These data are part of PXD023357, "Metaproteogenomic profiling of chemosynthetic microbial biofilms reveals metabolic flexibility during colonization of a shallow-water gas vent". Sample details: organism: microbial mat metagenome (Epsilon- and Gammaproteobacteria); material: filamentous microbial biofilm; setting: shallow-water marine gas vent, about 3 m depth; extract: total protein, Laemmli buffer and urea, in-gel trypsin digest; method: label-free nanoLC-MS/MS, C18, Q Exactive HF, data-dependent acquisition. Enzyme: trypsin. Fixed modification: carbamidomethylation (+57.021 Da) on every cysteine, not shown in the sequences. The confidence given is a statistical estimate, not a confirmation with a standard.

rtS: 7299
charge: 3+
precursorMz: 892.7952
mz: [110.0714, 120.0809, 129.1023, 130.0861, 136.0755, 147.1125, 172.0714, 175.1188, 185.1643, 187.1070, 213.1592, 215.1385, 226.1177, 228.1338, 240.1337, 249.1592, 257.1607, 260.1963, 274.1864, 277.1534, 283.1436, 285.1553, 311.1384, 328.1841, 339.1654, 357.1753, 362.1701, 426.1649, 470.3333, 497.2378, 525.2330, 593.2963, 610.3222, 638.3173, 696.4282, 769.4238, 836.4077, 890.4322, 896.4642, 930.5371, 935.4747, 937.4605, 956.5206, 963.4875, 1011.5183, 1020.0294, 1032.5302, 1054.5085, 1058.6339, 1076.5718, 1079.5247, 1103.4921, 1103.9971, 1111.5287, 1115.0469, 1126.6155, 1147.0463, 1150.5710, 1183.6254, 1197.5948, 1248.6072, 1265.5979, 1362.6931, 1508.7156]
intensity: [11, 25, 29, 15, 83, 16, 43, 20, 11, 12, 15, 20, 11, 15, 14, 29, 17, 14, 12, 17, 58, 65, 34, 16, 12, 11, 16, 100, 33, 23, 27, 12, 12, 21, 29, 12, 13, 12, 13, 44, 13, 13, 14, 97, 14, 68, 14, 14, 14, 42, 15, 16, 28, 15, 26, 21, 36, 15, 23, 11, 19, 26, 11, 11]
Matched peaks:
  147.1125 y1 +K
  260.1963 y2 +I
  470.3333 y4 +PI
  696.4282 y6 +PE
  930.5371 y8 +PH
  1058.6339 y9 +K
  769.4238 y13++
  963.4875 y17++
  1020.0294 y18++ +I
  1076.5718 y19++ +L
  1183.6254 y21++ +DV
  311.1384 b2 +YF
  426.1649 b3 +D
  525.2330 b4 +V
  638.3173 b5 +L
  129.1023 y1-H2O
  130.0861 y1-NH3
  1011.5183 y18-NH3++
  283.1436 a2
  497.2378 a4
  610.3222 a5
  185.1643 internal-VL-CO
  213.1592 internal-VL
  328.1841 internal-DVL
  362.1701 internal-FDV
  110.0714 imm H
  120.0809 imm F
  136.0755 imm Y
Interpretation: YFDVLIGSEDVENHKPHPEPIIK, confident
Elemental formula: C123H186N30O37 | Error: +1.6 ppm | Share of listed intensity explained: 57% | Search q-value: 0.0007 | Order taken from the database: Y1-F2, G7-D10, V11-H14, P16-H17, P18-E19, P20-I21